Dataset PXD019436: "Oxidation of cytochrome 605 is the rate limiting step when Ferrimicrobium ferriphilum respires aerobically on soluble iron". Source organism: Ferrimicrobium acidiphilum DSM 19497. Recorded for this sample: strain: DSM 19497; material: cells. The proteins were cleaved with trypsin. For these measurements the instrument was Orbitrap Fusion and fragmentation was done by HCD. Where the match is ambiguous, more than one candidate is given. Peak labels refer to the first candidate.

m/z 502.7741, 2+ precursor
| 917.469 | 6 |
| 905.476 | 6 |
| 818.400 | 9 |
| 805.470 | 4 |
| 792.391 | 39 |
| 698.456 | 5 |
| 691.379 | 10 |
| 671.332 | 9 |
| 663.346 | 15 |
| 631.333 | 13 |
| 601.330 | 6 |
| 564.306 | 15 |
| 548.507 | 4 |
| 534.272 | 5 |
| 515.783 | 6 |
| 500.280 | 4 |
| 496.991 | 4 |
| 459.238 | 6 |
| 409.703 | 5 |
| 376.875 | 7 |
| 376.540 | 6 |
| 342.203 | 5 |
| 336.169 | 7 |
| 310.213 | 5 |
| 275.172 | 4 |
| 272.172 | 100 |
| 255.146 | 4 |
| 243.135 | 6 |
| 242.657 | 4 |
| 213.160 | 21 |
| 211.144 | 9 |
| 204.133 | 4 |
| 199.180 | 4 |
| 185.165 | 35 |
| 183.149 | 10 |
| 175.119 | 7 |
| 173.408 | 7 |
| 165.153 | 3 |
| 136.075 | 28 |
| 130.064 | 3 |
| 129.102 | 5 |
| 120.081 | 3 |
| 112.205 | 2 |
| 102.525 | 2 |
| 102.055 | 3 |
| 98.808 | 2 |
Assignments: 102.055 (imm. E), 136.075 (imm. Y), 175.119 (y1), 185.165 (a2), 213.160 (b2), 243.135 (internal LE), 255.146 (y2-NH3), 272.172 (y2), 342.203 (b3), 500.280 (y4), 663.346 (y5), 792.391 (y6), 905.476 (y7)
Matches:
1) VLEYLDPR [0.99]
PTMs: none | Chemical formula: C46H73N11O14 | Cleavages seen: 6 of 7 | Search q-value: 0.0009 | Protein match: L-glutamate gamma-semialdehyde dehydrogenase (rocA2, A0A0D8FUP3) | Precursor neutral mass: 1003.534 Da | Order not shown by the fragments: L5-D6